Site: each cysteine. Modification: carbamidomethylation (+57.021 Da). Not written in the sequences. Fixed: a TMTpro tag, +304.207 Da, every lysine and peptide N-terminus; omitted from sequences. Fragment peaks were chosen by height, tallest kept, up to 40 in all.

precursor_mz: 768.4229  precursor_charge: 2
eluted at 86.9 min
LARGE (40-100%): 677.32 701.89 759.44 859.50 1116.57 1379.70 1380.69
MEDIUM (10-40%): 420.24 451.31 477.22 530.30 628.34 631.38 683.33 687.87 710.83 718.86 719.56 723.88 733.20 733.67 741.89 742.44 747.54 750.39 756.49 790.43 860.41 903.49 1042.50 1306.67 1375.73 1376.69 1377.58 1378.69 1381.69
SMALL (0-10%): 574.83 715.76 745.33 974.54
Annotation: 477.22 is y(4), 859.50 is y(7), 974.54 is y(8), 1116.57 is y(10), 420.24 is b(1), 677.32 is b(4), 790.43 is b(5), 903.49 is b(6), 530.30 is b(7)²⁺, 628.34 is b(9)²⁺, 701.89 is b(10)²⁺, 1042.50 is b(7)-NH3, 759.44 is prec-H2O²⁺, 860.41 is y(7) M+1
Interpretation: DAADILRPVFD, probability 0.99
PTMs: only the fixed ones; Theoretical neutral mass: 1534.8316 Da; Matched intensity: 49%; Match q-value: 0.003; Precursor neutral mass: 1534.831 Da; Order taken from the database: P8-V9

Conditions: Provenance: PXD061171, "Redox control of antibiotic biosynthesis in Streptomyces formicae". The sample derives from Streptomyces formicae. Experimental condition: material: whole-cell biomass; medium: SFM agar; time: 5 days growth. Protease used: trypsin. The mass spectrometer used was Orbitrap Eclipse, with CID as the fragmentation method. Low-resolution MS/MS; allow 0.5 m/z on fragment masses.